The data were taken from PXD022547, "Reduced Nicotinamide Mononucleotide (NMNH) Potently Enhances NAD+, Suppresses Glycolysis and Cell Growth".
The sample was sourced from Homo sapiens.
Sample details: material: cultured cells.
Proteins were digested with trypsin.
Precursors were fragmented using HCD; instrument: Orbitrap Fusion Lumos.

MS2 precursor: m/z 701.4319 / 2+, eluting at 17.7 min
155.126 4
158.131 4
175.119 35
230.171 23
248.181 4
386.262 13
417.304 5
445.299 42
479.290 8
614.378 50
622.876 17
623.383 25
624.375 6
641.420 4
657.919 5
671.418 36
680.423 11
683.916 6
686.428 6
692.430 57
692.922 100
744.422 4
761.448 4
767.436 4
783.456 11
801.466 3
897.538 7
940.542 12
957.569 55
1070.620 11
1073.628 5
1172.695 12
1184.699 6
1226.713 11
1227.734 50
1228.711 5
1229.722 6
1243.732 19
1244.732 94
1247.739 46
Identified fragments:
175.119 y(1)
761.448 y(4)
957.569 y(6)
479.290 y(6) 2+
657.919 y(7) 2+
445.299 b(2)
641.420 b(4)
614.378 b(7) 2+
744.422 y(4)-NH3
940.542 y(6)-NH3
417.304 a(2)
692.430 precursor-H2O 2+
692.922 precursor-NH3 2+
783.456 PVNK[TMT6plex]D internal
230.171 tag ion
Leading candidate: SK[TMT6plex]PVNK[TMT6plex]DR - probable, 95%
Modified residues: a TMT 6/10/11-plex tag on K2 and a TMT 6/10/11-plex tag on K6
Chemical formula: C55[13C]8H110N16[15N]2O17
Monoisotopic mass: 1400.8505 Da
Precursor mass error: -0.9 ppm
Intensity explained: 50%
Cleavages seen: 4 of 7
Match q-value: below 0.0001
Protein's organism: Homo sapiens
Neutral mass: 1400.849 Da
Order taken from the database: P3-V4, N5-D7